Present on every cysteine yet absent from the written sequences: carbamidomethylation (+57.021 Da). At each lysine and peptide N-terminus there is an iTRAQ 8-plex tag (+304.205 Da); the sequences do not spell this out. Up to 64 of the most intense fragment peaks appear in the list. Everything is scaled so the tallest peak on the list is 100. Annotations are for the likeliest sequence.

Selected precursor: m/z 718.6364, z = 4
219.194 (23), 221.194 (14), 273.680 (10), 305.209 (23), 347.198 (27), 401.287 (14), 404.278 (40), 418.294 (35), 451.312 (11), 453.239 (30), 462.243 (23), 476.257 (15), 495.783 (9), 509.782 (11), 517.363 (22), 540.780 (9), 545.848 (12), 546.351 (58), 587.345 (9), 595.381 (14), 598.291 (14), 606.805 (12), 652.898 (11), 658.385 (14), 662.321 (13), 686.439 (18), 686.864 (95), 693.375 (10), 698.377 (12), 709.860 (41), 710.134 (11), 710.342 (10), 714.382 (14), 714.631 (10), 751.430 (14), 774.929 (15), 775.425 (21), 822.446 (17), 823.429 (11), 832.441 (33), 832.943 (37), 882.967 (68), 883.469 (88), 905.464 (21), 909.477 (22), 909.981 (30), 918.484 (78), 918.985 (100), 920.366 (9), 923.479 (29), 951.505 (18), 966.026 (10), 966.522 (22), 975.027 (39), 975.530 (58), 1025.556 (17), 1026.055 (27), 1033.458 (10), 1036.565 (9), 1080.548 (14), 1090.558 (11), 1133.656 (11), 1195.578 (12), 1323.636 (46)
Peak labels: [(401.287, "y3 +ILR"), (587.345, "y5 +AD"), (658.385, "y6 +A"), (545.848, "y7²⁺ +K"), (595.381, "y8²⁺ +V"), (652.898, "y9²⁺ +D"), (774.929, "y11²⁺ +DE"), (832.441, "y12²⁺ +D"), (882.967, "y13²⁺ +T"), (918.484, "y14²⁺ +A"), (975.027, "y15²⁺ +L"), (1025.556, "y16²⁺ +T"), (418.294, "b1 +L"), (546.351, "b2 +Q"), (923.479, "b5 +M[+15.9949]ET"), (1036.565, "b6 +L"), (823.429, "y12-H2O²⁺"), (909.477, "y14-H2O²⁺"), (909.981, "y14-NH3²⁺"), (966.026, "y15-H2O²⁺"), (966.522, "y15-NH3²⁺"), (905.464, "b5-H2O"), (714.382, "precursor-NH3⁴⁺"), (714.631, "precursor-NH3⁴⁺ isotope"), (775.425, "y11²⁺ isotope"), (832.943, "y12²⁺ isotope"), (883.469, "y13²⁺ isotope"), (918.985, "y14²⁺ isotope"), (975.530, "y15²⁺ isotope"), (1026.055, "y16²⁺ isotope")]
Candidates, best first:
1) LQM[+15.9949]ETLATDDEDVKAADILR | secure
Molecular formula: C108[13C]14H207N31[15N]2O43S
Monoisotopic mass: 2870.5157 Da
Share of listed intensity explained: 58%
Backbone bonds with an ion: 14 of 19
Neutral mass: 2870.516 Da

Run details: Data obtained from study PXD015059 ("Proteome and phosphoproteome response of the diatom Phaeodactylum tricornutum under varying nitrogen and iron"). Taxon: Phaeodactylum tricornutum. Proteolysis: trypsin. Analysis was carried out on LTQ Orbitrap Velos.